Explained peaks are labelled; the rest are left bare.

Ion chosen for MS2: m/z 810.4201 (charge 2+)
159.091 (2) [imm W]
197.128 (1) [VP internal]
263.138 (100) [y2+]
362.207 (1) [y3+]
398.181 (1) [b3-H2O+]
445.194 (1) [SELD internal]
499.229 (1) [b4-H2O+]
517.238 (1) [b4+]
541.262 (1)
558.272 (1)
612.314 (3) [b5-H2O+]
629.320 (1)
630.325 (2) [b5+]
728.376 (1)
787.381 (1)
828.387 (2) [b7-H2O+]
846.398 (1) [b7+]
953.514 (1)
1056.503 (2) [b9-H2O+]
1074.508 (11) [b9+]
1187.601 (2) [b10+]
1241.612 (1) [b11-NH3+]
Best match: WTQTLSELDLAVPF, confident
Error: +0.8 ppm; Matched intensity: 95%; Cleavages seen: 7 of 13; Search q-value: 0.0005; Measured neutral mass: 1618.826 Da; Termini: one end was not made by the enzyme

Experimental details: Taxonomy: Homo sapiens. Sample conditions: strain: HCT116; material: cells; treatment: doxorubicin and biotin; dose: doxorubicin 1 µM; biotin 50 µM; time: 24 h; medium: McCoy's 5A with dialyzed FBS; extract: streptavidin enrichment of biotinylated proteins. Enzymatic digestion was performed using trypsin. Instrument for these spectra: Q Exactive. Multiply charged fragments may be listed at their singly charged m/z, since the data were charge-deconvoluted.